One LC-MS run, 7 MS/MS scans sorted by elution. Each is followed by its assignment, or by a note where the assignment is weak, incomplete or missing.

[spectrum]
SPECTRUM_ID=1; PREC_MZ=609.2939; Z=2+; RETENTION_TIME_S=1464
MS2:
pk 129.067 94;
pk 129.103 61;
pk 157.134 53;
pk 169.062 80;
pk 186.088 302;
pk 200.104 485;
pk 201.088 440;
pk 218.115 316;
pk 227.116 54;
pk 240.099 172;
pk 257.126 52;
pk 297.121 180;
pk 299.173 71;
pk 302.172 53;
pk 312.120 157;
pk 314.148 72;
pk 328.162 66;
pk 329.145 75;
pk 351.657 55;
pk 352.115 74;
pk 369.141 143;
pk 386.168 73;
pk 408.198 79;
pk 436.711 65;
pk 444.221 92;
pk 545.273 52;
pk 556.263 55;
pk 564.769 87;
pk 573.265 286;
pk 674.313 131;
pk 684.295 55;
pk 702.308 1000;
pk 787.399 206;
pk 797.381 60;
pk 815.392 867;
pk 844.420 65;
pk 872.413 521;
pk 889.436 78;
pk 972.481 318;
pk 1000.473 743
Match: SREAEELGQQA, 0.99
Modifications: none | Calculated monoisotopic mass: 1216.5684 Da | Source protein: Gap junction alpha-8 protein (GJA8, P48165) | Residues: 108-118 | Measured neutral mass: 1216.573 Da | Order not fixed by the main ion series: S1-A4
Peak identities:
218.115  y2+
444.221  b4+
573.265  b5+
702.308  b6+
351.657  b6++
815.392  b7+
408.198  b7++
872.413  b8+
436.711  b8++
1000.473  b9+
564.769  b10++
200.104  y2-H2O+
201.088  y2-NH3+
328.162  y3-H2O+
329.145  y3-NH3+
386.168  y4-NH3+
227.116  b2-NH3+
684.295  b6-H2O+
797.381  b7-H2O+
545.273  a5+
674.313  a6+
787.399  a7+
844.420  a8+
972.481  a9+
186.088  int(GQ)
257.126  int(QQ)
299.173  int(LGQ)
314.148  int(GQQ)

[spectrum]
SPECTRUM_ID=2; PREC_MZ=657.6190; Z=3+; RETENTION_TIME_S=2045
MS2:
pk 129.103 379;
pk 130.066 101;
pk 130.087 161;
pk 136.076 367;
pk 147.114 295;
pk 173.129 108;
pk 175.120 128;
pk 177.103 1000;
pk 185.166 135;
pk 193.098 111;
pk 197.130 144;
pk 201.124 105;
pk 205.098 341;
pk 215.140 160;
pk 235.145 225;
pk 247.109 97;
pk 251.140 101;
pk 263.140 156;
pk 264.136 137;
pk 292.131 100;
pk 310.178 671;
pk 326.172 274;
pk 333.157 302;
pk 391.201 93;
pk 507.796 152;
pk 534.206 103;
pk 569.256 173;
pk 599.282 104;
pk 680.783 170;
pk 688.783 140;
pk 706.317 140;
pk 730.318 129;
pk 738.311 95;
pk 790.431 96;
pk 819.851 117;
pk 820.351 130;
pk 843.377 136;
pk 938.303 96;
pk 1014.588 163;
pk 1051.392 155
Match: GFQYVLEC[+57.0215]DH[+15.9949]HSGDYK, 0.35
Measured neutral mass: 1969.835 Da
Peak identities:
147.114  y1+
310.178  y2+
569.256  y5+
706.317  y6+
688.783  y11++
738.311  y12++
819.851  y13++
205.098  b2+
333.157  b3+
129.103  y1-H2O+
130.087  y1-NH3+
177.103  a2+
235.145  int(YV-CO)
263.140  int(YV)
264.136  int(QY-CO)
292.131  int(QY)
391.201  int(QYV)
136.076  imm(Y)
820.351  y13++ isotope

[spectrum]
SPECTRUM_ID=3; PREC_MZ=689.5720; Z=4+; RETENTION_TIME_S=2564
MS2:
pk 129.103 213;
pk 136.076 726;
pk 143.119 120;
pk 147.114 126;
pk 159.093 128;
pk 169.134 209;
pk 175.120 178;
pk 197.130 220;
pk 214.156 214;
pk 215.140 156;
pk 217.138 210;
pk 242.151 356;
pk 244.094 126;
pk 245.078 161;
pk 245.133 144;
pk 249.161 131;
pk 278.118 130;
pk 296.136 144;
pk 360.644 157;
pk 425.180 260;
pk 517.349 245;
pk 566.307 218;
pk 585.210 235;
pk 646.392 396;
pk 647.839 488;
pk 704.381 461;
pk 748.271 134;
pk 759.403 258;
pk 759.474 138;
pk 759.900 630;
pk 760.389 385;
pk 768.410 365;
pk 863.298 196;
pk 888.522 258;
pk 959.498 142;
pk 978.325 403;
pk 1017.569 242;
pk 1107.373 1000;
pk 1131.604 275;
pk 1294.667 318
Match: SAHEC[+57.0215]YDDEIQLYNEQ[+0.9840]IETLRK, 0.95
Modifications: carbamidomethylation on C5 and deamidation on Q16 | Calculated monoisotopic mass: 2754.2443 Da | Source protein: Filensin (BFSP1, Q12934) | Residues: 255-276 | Measured neutral mass: 2754.259 Da | Order not fixed by the main ion series: S1-H3, T19-R21
Peak identities:
147.114  y1+
517.349  y4+
646.392  y5+
759.474  y6+
888.522  y7+
1017.569  y8+
1131.604  y9+
566.307  y9++
1294.667  y10+
647.839  y10++
704.381  y11++
768.410  y12++
296.136  b3+
425.180  b4+
585.210  b5+
748.271  b6+
863.298  b7+
978.325  b8+
1107.373  b9+
129.103  y1-H2O+
759.403  y12-H2O++
759.900  y12-NH3++
197.130  int(TL-H2O)
214.156  int(IQ-CO)
215.140  int(TL)
242.151  int(IQ)
244.094  int(NE)
245.078  int(DE)
136.076  imm(Y)

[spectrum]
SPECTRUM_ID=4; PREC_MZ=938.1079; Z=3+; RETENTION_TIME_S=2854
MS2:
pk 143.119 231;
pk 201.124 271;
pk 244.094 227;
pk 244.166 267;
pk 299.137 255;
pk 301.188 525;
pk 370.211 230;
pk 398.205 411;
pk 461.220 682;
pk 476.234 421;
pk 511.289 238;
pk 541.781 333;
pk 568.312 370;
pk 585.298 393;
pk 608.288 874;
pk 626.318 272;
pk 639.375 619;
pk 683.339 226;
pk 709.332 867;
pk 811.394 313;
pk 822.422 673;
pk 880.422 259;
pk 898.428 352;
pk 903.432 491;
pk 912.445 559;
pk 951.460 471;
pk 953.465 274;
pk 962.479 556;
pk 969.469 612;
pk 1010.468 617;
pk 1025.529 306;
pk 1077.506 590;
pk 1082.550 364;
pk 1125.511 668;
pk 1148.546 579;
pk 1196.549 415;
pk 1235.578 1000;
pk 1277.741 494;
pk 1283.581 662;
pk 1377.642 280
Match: [+57.0215]-LPSNVDQSALSC[+57.0215]SLSADGMLTFC[+57.0215]GPK, 0.60 / LPSNVD[+57.0215]QSALSC[+57.0215]SLSADGMLTFC[+57.0215]GPK, 0.15
Measured neutral mass: 2811.302 Da
Peak identities (top candidate):
244.166  y2+
301.188  y3+
461.220  y4+
608.288  y5+
709.332  y6+
822.422  y7+
953.465  y8+
1125.511  y10+
1196.549  y11+
1283.581  y12+
568.312  b5+
683.339  b6+
811.394  b7+
898.428  b8+
969.469  b9+
1082.550  b10+
880.422  b8-H2O+
951.460  b9-H2O+
143.119  a1+
201.124  int(LS)
244.094  int(DQ)
299.137  int(PSN)
398.205  int(PSNV)

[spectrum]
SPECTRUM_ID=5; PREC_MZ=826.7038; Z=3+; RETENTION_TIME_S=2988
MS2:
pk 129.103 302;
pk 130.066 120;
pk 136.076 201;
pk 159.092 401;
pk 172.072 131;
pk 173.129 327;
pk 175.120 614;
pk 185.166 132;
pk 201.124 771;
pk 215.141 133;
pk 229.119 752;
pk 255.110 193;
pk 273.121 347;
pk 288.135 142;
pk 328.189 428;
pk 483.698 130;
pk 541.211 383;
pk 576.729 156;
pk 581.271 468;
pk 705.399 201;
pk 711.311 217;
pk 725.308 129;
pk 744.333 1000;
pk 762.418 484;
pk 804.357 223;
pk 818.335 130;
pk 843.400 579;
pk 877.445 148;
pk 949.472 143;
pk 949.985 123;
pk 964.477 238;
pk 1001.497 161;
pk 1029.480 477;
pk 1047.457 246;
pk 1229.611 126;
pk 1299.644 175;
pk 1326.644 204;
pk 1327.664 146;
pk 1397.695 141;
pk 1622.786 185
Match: GNTIEIQGDDAPSLWVYGFSDR and a calcium ion in place of two protons (+37.947 Da), position not fixed by the fragments, 0.40
Measured neutral mass: 2477.090 Da
Peak identities:
175.120  y1+
581.271  y5+
744.333  y6+
843.400  y7+
1029.480  y8+
1229.611  y10+
1326.644  y11+
1397.695  y12+
172.072  b2+
273.121  b3+
255.110  b3-H2O+
173.129  int(SL-CO)
201.124  int(SL)
215.141  int(TI)
136.076  imm(Y)
159.092  imm(W)

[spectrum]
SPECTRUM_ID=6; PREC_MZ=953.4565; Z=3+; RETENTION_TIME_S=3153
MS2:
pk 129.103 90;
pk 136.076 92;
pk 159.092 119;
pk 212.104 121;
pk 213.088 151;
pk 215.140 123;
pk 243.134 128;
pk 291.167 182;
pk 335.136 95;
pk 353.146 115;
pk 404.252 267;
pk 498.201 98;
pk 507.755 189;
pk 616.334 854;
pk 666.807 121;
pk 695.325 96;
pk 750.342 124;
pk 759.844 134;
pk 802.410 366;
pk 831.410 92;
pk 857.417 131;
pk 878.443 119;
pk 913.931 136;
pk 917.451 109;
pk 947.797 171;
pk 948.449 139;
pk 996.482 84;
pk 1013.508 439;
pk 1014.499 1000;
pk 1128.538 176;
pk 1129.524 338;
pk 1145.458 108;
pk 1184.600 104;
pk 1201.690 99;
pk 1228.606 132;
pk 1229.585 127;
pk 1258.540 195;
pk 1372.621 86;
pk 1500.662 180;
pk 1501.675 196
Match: QGPSYQN[+0.9840]DRDLIELVDPN[+0.9840]WPDLGSK, 0.30 / QGPSYQ[+0.9840]N[+0.9840]DRDLIELVDPNWPDLGSK, 0.15 / QGPSYQ[+0.9840]NDRDLIELVDPN[+0.9840]WPDLGSK, 0.15 / Q[+0.9840]GPSYQN[+0.9840]DRDLIELVDPNWPDLGSK, 0.10
Measured neutral mass: 2857.348 Da
Peak identities (top candidate):
291.167  y3+
404.252  y4+
616.334  y6+
802.410  y7+
917.451  y8+
1014.499  y9+
507.755  y9++
1129.524  y10+
1228.606  y11+
129.103  y1-H2O+
996.482  y9-H2O+
353.146  b4-NH3+
1145.458  b10-NH3+
1258.540  b11-NH3+
1500.662  b13-NH3+
750.342  b13-H2O++
913.931  b16-H2O++
947.797  precursor-NH3+++
213.088  int(DP)
215.140  int(IE-CO)
243.134  int(IE)
136.076  imm(Y)
159.092  imm(W)
1501.675  b13-NH3+ isotope

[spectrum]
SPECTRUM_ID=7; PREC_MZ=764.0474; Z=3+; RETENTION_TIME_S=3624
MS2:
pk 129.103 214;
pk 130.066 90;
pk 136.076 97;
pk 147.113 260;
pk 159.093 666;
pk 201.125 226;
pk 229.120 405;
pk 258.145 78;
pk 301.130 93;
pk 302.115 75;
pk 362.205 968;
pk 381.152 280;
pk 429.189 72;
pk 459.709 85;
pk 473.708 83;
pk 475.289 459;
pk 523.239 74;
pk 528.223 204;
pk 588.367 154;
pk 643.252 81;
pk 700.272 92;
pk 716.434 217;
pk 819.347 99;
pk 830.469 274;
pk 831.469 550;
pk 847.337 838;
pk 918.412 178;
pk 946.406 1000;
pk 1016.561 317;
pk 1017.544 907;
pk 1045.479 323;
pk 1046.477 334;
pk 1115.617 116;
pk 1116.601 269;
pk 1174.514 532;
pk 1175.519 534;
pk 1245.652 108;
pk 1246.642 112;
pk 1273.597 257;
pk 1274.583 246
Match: N[+0.9840]QHFDGFVVEVWN[+0.9840]QLLSQK, 0.75 / NQ[+0.9840]HFDGFVVEVWN[+0.9840]QLLSQK, 0.20
Source protein: Chitinase domain-containing protein 1 (CHID1, Q9BWS9) | Residues: 183-201 | Measured neutral mass: 2289.120 Da
Peak identities (top candidate):
147.113  y1+
362.205  y3+
475.289  y4+
588.367  y5+
716.434  y6+
831.469  y7+
1017.544  y8+
1116.601  y9+
1245.652  y10+
381.152  b3+
528.223  b4+
643.252  b5+
700.272  b6+
847.337  b7+
946.406  b8+
473.708  b8++
1045.479  b9+
523.239  b9++
1174.514  b10+
1273.597  b11+
129.103  y1-H2O+
258.145  y2-NH3+
819.347  a7+
918.412  a8+
201.125  int(LS)
229.120  int(VE)
302.115  int(WN[+0.9840])
159.093  imm(W)
1046.477  b9+ isotope
1175.519  b10+ isotope

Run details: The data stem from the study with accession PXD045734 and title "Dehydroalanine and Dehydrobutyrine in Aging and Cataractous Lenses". The sample material stems from Homo sapiens. The study quantifies dehydroalanine and dehydrobutyrine modifications on human lens proteins as a function of donor age and age-related nuclear cataract. Lenses from donors of different age groups, with or without cataract, were dissected into regions and fractionated by solubility before label-free proteomics. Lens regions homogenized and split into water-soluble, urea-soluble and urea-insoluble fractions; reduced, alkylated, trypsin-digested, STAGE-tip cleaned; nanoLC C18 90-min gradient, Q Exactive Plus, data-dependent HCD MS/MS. The enzyme used for digestion was trypsin. MS2 fragmentation method: HCD.